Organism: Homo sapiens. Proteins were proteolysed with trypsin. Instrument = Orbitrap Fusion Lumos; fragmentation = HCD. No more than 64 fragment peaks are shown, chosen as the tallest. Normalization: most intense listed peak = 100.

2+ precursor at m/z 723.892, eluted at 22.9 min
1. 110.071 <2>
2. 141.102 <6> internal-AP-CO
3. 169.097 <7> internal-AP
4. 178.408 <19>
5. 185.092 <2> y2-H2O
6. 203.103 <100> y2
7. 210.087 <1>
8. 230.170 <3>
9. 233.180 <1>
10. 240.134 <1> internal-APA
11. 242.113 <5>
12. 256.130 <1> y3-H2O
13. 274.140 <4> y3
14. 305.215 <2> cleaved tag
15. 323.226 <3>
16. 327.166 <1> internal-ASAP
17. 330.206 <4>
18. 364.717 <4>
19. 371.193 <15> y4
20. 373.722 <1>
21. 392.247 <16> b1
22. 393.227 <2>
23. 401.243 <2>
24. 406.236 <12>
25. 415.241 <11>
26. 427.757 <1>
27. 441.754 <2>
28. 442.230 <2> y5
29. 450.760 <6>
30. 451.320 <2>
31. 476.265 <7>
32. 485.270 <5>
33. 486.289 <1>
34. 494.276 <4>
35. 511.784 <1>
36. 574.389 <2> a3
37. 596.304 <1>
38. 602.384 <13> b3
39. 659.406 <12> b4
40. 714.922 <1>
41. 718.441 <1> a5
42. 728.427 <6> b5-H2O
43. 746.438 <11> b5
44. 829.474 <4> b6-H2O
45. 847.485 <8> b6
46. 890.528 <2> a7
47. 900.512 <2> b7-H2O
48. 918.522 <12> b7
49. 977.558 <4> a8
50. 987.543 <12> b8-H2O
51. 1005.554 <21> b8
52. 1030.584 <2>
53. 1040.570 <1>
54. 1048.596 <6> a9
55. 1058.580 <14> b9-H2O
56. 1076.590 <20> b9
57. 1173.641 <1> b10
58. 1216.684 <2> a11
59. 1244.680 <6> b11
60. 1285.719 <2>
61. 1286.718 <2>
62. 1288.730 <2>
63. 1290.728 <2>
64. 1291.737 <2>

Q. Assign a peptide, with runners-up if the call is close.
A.
- (+304.21)-SPLGSTASAPAPS (prob. 99%)

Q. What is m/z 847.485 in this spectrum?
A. You are looking at b6 at m/z 847.485, which corresponds to the first 6 residues (SPLGST), charge 1+.

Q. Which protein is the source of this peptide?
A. Histone-lysine N-methyltransferase SETDB1 (SETDB1, Q15047), residues 528 to 540.

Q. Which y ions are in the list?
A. y2, y3, y4 and y5.

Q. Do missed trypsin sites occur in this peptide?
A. It has none.